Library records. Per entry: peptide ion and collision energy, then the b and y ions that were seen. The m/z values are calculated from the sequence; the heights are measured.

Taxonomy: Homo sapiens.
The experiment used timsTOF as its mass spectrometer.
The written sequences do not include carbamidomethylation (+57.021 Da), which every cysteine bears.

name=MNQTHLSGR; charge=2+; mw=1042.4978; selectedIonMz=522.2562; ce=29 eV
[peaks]
319.172	73 = y3
432.257	100 = y4
612.256	77 = b5
670.363	74 = y6
725.340	80 = b6

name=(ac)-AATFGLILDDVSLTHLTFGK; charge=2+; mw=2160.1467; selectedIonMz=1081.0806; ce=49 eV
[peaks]
286.140	50 = b3
351.203	39 = y3
433.208	47 = b4
452.250	50 = y4
490.230	56 = b5
565.334	41 = y5
603.314	100 = b6
702.393	19 = y6
716.398	56 = b7
803.441	38 = y7
829.482	67 = b8
916.525	39 = y8
1003.557	16 = y9
1059.536	49 = b10
1102.625	17 = y10
1217.652	25 = y11
1332.679	30 = y12
1445.763	23 = y13
1558.848	22 = y14

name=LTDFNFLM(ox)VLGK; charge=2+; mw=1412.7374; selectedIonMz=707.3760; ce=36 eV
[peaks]
204.134	42 = y2
215.139	32 = b2
317.218	37 = y3
330.166	100 = b3
416.287	52 = y4
477.234	51 = b4
563.322	57 = y5
591.277	59 = b5
676.406	51 = y6
738.346	43 = b6
823.475	43 = y7
851.430	23 = b7
937.518	55 = y8
998.465	21 = b8
1084.586	38 = y9
1097.534	41 = b9
1199.613	51 = y10
1210.618	21 = b10
1300.661	14 = y11

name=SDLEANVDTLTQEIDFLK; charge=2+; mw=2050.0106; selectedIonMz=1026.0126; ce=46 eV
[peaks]
260.197	31 = y2
316.150	29 = b3
407.265	51 = y3
445.193	69 = b4
516.230	50 = b5
522.292	42 = y4
630.273	22 = b6
635.376	14 = y5
729.341	100 = b7
764.419	13 = y6
844.368	19 = b8
892.477	15 = y7
945.416	14 = b9
993.525	14 = y8
1058.500	13 = b10
1106.609	21 = y9
1159.548	12 = b11
1207.657	33 = y10
1322.684	40 = y11
1416.649	14 = b13
1421.752	22 = y12
1529.733	13 = b14
1535.795	17 = y13
1606.832	17 = y14
1644.760	19 = b15

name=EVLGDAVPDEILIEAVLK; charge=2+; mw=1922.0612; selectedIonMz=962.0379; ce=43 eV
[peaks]
260.197	38 = y2
342.202	77 = b3
399.224	51 = b4
430.302	77 = y4
514.251	77 = b5
559.345	65 = y5
585.288	55 = b6
672.429	50 = y6
684.356	100 = b7
1025.479	58 = b10
1138.563	55 = b11
1142.667	99 = y10
1239.719	86 = y11
1338.788	52 = y12
1409.825	73 = y13
1581.873	36 = y15

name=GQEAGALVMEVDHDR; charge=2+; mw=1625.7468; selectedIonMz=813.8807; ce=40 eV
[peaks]
315.130	64 = b3
427.205	100 = y3
627.310	54 = b7
641.300	67 = y5
726.378	56 = b8
770.343	81 = y6
901.383	96 = y7
1000.452	67 = y8
1113.536	60 = y9
1184.573	38 = y10
1241.594	62 = y11

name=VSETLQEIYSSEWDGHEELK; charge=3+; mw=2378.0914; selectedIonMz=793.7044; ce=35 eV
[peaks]
260.197	66 = y2
316.150	58 = b3
389.239	54 = y3
414.198	62 = y7++
417.198	80 = b4
507.238	60 = y8++
518.282	23 = y4
530.282	19 = b5
615.275	21 = y10++
658.341	32 = b6
658.791	100 = y11++
712.362	26 = y6
740.323	21 = y12++
787.383	39 = b7
796.865	53 = y13++
827.389	64 = y7
861.386	42 = y14++
900.467	20 = b8
925.416	47 = y15++
981.958	60 = y16++
1013.469	17 = y8
1032.481	40 = y17++
1097.003	66 = y18++
1140.519	70 = y19++
1142.511	40 = y9
1150.563	33 = b10
1229.543	38 = y10
1316.575	34 = y11
1479.639	27 = y12
1592.723	16 = y13

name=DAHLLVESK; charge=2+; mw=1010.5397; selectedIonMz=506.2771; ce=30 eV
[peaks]
234.145	26 = y2
324.130	76 = b3
363.187	13 = y3
437.214	84 = b4
462.256	20 = y4
550.298	73 = b5
575.340	100 = y5
649.367	41 = b6
688.424	64 = y6
778.409	32 = b7
825.483	21 = y7
865.441	5 = b8

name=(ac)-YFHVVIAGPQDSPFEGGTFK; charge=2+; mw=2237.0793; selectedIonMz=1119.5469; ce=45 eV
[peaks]
490.208	55 = b3
509.272	86 = y5
589.277	70 = b4
638.314	43 = y6
688.345	100 = b5
785.383	47 = y7
801.429	36 = b6
872.466	43 = b7
882.436	21 = y8
929.488	20 = b8
969.468	45 = y9
1026.541	34 = b9
1309.606	41 = y12
1356.658	34 = b12
1366.627	36 = y13
1437.664	34 = y14
1550.749	86 = y15
1649.817	27 = y16

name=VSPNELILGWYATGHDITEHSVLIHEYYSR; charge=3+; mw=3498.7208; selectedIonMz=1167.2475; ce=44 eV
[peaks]
640.330	30 = b6
717.320	43 = y5
753.414	48 = b7
854.379	49 = y6
866.498	31 = b8
923.520	35 = b9
1079.022	74 = y18++
1109.599	30 = b10
1179.616	31 = y9
1210.598	50 = b22++
1272.662	90 = b11
1317.622	97 = y22++
1374.164	100 = y23++
1487.248	46 = y25++

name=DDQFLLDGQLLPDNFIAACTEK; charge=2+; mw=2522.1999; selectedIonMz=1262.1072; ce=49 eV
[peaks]
377.203	52 = y3
506.188	42 = b4
537.234	29 = y4
608.271	51 = y5
619.272	58 = b5
679.308	54 = y6
732.356	62 = b6
792.392	49 = y7
847.383	40 = b7
939.460	23 = y8
1032.463	76 = b9
1145.547	55 = b10
1258.631	100 = b11
1265.583	45 = y11
1355.684	26 = b12
1378.667	54 = y12
1470.711	34 = b13
1491.751	26 = y13
1676.831	21 = y15

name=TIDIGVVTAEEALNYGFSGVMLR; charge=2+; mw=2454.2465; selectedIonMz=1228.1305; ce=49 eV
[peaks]
288.203	62 = y2
419.243	69 = y3
443.250	41 = b4
500.271	66 = b5
575.333	87 = y5
599.340	39 = b6
662.365	69 = y6
698.408	34 = b7
799.456	40 = b8
809.434	26 = y7
866.455	46 = y8
870.493	23 = b9
999.536	75 = b10
1029.519	42 = y9
1128.578	67 = b11
1143.562	86 = y10
1199.615	25 = b12
1256.646	32 = y11
1312.699	100 = b13
1327.683	27 = y12
1456.725	26 = y13
1585.768	47 = y14
1589.806	31 = b15
1656.805	30 = y15